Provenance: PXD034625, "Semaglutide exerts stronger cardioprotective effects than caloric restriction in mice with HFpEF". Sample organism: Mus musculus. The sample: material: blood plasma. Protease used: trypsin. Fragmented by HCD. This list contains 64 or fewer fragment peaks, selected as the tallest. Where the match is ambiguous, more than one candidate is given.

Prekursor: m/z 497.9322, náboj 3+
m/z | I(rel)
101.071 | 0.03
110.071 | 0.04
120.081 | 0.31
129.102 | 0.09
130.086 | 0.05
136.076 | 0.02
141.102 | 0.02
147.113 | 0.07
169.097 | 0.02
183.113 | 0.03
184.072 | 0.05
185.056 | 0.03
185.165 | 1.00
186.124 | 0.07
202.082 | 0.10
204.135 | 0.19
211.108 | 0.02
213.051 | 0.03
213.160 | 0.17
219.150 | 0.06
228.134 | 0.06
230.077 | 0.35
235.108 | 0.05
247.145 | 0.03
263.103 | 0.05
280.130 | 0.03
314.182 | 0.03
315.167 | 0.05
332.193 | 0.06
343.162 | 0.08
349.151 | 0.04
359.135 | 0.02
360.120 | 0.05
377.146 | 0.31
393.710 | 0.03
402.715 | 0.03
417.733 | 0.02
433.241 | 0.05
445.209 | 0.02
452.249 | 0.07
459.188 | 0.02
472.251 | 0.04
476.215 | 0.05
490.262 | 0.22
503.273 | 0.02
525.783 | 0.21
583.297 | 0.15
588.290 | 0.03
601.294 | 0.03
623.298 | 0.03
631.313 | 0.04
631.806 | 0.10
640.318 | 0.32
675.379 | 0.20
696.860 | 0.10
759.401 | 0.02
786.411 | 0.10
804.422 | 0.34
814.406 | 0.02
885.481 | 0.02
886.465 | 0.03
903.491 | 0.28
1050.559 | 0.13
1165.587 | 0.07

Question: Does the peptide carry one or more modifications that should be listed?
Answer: Yes, record carbamidomethylation on K8.

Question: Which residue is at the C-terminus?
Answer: K (lysine).

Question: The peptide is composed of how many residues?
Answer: Residues: 13.

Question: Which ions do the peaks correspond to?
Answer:
  147.113 y1
  204.135 y2
  332.193 y3
  433.241 y4
  490.262 y5
  675.379 y6
  804.422 y7
  402.715 y7^2
  903.491 y8
  452.249 y8^2
  1050.559 y9
  525.783 y9^2
  1165.587 y10
  583.297 y10^2
  640.318 y11^2
  696.860 y12^2
  213.160 b2
  129.102 y1-H2O
  130.086 y1-NH3
  186.124 y2-H2O
  314.182 y3-H2O
  315.167 y3-NH3
  472.251 y5-H2O
  786.411 y7-H2O
  393.710 y7-H2O^2
  885.481 y8-H2O
  886.465 y8-NH3
  631.313 y11-H2O^2
  631.806 y11-NH3^2
  185.165 a2
  202.082 int. ND-CO
  219.150 int. FV-CO
  228.134 int. IN
  230.077 int. ND
  235.108 int. DF-CO
  247.145 int. FV
  263.103 int. DF
  343.162 int. IND
  377.146 int. NDF
  476.215 int. NDFV
  101.071 Imm-Q
  120.081 Imm-F

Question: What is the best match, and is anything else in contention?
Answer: VINDFVEK(+57.02)GTQGK
Confidence: probable

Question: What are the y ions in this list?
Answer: y1, y2, y3, y4, y5, y6, y7, y8, y9, y10, y11 and y12.

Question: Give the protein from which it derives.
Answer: Alpha-1-antitrypsin 1-1 (Serpina1a, P07758), residues 174 to 186; number of other genes with the same peptide: 4.